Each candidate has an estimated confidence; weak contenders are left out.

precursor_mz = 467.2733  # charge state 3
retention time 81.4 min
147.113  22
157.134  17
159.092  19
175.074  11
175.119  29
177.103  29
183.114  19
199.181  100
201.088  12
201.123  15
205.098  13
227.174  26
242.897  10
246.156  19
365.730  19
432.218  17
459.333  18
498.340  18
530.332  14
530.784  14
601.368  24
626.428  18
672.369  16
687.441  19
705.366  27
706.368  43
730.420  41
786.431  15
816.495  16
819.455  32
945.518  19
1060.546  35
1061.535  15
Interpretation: LLLDEEEVLAKK, confident, 99%
Modified residues: none; Molecular formula: C63H110N14O21; Calculated monoisotopic mass: 1398.7970 Da; Error: +0.8 ppm; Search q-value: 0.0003; Protein: Tripartite motif-containing protein 14 (Trim14, Q8BVW3); Order taken from the database: E7-V8, L9-K11
Peak annotations: y1 at 147.113 | a2 at 199.181 | b2 at 227.174 | y4 at 459.333 | y9(2+) at 530.784 | y6 at 687.441 | y7 at 816.495 | y8 at 945.518 | y9 at 1060.546

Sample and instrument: This sample is of Mus musculus origin. The proteins had been digested by trypsin. Mass spectrometer: Orbitrap Exploris 480. Fragmentation method: HCD.